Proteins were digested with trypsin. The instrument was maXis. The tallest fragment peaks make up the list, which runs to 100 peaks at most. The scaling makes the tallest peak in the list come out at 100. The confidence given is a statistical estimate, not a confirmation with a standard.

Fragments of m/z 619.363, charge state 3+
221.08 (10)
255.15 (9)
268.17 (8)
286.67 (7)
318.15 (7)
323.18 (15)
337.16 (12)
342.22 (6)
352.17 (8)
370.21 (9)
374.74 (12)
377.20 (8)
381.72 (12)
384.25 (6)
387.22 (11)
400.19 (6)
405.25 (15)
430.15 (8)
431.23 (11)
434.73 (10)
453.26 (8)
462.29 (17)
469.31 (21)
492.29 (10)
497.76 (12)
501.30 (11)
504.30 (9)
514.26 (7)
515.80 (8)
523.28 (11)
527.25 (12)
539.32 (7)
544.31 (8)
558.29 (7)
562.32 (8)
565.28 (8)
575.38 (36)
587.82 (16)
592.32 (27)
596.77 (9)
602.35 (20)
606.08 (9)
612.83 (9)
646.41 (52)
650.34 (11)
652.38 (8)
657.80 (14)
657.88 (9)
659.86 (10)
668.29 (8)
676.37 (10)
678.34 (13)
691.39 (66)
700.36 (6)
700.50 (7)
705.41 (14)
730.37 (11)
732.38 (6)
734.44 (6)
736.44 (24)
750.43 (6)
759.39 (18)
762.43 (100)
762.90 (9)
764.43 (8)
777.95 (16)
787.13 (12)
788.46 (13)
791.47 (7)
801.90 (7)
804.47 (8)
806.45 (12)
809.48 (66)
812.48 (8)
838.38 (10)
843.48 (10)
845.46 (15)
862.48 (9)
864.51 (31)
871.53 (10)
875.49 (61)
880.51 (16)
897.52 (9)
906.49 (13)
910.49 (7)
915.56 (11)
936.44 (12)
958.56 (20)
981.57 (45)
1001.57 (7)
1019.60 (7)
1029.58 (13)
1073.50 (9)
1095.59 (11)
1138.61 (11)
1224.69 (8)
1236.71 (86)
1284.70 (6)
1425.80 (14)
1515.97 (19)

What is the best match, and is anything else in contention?
GLLGAHAAAITAYALTLTK
ID confidence: 0.90
Other contenders: none

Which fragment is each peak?
462.29 -> y4, 575.38 -> y5, 646.41 -> y6, 809.48 -> y7, 405.25 -> y7(2+), 880.51 -> y8, 981.57 -> y9, 1236.71 -> y12, 843.48 -> y17(2+), 691.39 -> b8, 762.43 -> b9, 381.72 -> b9(2+), 875.49 -> b10, 791.47 -> y7-H2O, 539.32 -> y10-NH3(2+), 777.95 -> y16-H2O(2+), 602.35 -> b7-H2O, 958.56 -> b11-H2O, 1029.58 -> b12-H2O, 337.16 -> internal-GAHA

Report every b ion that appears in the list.
b8, b9 and b10.

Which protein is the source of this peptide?
Complement C4-A (C4A, P0C0L4), residues 1186 to 1204 (not unique: other genes encoding it, 1).

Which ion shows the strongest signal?
It is b9 at m/z 762.43: the first 9 residues (GLLGAHAAA), charge 1+.

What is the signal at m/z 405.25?
Identity of m/z 405.25: y7(2+) - the last 7 residues (YALTLTK), charge 2+.